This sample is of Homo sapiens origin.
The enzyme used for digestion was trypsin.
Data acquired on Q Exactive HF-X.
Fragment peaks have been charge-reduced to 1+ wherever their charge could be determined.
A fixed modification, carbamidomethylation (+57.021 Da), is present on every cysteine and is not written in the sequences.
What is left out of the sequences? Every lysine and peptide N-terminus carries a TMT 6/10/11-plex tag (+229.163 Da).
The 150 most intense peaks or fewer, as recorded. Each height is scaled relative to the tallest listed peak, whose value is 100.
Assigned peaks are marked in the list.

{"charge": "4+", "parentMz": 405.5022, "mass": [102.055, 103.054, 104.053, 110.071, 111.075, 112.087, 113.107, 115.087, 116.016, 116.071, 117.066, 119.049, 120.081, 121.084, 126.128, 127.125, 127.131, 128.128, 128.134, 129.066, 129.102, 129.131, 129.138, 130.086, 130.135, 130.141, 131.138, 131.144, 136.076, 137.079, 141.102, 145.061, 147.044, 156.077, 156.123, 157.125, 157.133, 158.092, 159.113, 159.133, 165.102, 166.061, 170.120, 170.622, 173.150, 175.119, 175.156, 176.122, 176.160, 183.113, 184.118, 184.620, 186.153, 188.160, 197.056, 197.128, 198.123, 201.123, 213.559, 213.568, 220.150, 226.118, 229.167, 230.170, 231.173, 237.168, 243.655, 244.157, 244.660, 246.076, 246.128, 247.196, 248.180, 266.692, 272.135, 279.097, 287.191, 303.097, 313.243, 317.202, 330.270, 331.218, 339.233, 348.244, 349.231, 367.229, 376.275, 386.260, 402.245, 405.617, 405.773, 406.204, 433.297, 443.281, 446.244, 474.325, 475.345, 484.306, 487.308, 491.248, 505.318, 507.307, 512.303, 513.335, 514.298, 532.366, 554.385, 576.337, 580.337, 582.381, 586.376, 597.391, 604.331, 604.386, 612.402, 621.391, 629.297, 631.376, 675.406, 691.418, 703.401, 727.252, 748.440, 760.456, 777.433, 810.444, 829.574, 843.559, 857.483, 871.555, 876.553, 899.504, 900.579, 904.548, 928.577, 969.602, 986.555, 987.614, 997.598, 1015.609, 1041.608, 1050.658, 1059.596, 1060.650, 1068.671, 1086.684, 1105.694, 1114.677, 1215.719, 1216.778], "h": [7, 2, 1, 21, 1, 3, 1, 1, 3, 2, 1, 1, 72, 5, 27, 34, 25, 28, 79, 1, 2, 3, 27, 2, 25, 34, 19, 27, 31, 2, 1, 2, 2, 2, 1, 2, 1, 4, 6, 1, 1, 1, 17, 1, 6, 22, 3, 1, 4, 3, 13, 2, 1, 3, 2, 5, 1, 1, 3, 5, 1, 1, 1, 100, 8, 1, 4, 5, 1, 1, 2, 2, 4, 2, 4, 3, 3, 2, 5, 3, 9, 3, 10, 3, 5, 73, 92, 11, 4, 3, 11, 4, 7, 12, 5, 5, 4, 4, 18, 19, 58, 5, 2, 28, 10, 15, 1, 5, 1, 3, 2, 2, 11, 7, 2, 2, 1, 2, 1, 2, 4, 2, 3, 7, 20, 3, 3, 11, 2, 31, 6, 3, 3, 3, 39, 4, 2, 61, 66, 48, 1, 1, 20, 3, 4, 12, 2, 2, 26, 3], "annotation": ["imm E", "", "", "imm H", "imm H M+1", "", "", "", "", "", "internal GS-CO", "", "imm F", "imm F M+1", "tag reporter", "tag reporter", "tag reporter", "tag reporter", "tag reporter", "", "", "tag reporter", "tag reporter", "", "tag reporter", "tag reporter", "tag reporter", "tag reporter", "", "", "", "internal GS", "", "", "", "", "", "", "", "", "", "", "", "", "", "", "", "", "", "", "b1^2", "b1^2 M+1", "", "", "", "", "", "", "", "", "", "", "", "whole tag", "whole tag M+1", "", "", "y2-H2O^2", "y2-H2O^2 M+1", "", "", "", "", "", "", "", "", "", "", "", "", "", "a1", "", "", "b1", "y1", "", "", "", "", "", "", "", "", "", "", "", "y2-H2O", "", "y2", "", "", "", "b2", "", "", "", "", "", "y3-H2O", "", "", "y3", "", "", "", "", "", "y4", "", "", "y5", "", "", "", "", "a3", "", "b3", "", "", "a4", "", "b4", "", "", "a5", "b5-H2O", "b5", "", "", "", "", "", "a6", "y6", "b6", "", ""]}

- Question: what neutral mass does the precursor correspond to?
  It is 1617.980 Da, since (m/z − 1.00728) × 4 gives that value.

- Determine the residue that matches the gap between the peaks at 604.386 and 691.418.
  The difference is 87.032, which corresponds to serine (S), residue mass 87.032.

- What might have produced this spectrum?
  HFKGSVEK
Match probability: 0.99

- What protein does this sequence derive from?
  Syntaxin-binding protein 2 (STXBP2, Q15833), residues 356 to 363.

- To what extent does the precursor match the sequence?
  We calculate m/z 405.5026, so the error is -0.9 ppm.

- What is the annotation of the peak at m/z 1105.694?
  m/z 1105.694 is due to y6, that is, the last 6 residues (KGSVEK), charge 1+.

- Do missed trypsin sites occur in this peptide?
  Total missed: 1 (after K3).